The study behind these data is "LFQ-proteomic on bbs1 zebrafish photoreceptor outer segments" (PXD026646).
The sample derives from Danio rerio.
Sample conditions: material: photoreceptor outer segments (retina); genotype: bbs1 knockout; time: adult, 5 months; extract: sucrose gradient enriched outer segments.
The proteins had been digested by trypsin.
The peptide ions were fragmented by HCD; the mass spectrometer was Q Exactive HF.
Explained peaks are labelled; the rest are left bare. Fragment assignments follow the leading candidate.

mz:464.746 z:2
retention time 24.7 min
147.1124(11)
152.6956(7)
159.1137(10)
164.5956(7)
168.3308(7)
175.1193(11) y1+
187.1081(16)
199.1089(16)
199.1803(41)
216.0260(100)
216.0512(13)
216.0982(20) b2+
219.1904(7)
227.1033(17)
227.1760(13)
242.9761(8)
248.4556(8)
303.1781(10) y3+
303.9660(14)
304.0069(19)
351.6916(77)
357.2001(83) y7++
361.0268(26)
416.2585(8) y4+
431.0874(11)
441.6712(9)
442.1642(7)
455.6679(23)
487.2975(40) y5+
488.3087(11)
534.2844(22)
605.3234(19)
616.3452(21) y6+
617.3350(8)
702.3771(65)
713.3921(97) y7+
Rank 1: TNPEAIAGR
Probability: 0.99
PTMs: none
Matched intensity: 33%
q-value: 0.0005
Organism: Danio rerio
Stretches of unproven order: T1-N2, A7-G8